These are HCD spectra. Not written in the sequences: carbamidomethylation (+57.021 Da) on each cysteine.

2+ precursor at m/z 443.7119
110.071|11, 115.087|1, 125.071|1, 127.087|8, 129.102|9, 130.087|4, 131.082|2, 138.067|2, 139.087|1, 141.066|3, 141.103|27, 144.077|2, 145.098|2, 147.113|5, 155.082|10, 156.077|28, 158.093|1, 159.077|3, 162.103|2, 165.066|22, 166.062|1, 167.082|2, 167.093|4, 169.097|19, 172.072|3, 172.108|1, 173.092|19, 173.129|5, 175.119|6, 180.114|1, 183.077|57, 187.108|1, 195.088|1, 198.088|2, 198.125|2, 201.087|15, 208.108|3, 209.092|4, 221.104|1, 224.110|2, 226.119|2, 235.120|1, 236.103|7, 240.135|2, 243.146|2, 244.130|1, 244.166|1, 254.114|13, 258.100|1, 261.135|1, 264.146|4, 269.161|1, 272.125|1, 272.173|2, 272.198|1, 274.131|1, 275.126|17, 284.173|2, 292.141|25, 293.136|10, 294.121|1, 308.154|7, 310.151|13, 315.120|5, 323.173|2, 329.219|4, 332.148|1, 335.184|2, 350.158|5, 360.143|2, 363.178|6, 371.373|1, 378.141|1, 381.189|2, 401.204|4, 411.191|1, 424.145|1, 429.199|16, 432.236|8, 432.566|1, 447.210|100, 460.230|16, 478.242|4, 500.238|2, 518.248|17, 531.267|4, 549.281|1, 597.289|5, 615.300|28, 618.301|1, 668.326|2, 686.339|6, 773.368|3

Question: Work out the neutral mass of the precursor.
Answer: 885.409 Da, where the mass equals 2 times (m/z − 1.00728).

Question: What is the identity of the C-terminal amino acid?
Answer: The residue is histidine (H).

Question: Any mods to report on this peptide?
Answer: Yes, the peptide bears acetylation on the N-terminus.

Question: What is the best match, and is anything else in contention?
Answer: (ac)-ASAPAPGHH
Chance of being right: 0.99

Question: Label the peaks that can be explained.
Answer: 110.071 (imm(H)), 127.087 (internal PG-CO), 131.082 (internal SA-CO), 138.067 (y1-H2O+), 141.066 (internal SA-H2O), 141.103 (internal AP-CO), 155.082 (internal PG), 156.077 (y1+), 159.077 (internal SA), 167.093 (internal GH-CO), 169.097 (internal AP), 173.092 (a2+), 183.077 (b2-H2O+), 195.088 (internal GH), 201.087 (b2+), 224.110 (y4++), 226.119 (internal APG), 240.135 (internal APA), 244.130 (a3+), 254.114 (b3-H2O+), 272.125 (b3+), 275.126 (y2-H2O+), 292.141 (internal PGH), 293.136 (y2+), 308.154 (y6++), 323.173 (internal PAPG), 332.148 (y3-H2O+), 350.158 (y3+), 363.178 (internal APGH), 429.199 (y4-H2O+), 447.210 (y4+), 460.230 (internal PAPGH), 518.248 (y5+), 615.300 (y6+), 686.339 (y7+), 773.368 (y8+)

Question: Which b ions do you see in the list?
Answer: b2 and b3.

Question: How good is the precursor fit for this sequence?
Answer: The deviation from the calculated m/z of 443.7119 is -0.1 ppm.

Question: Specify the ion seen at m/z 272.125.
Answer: The peak at m/z 272.125 is b3+: the first 3 residues (ASA), charge 1+.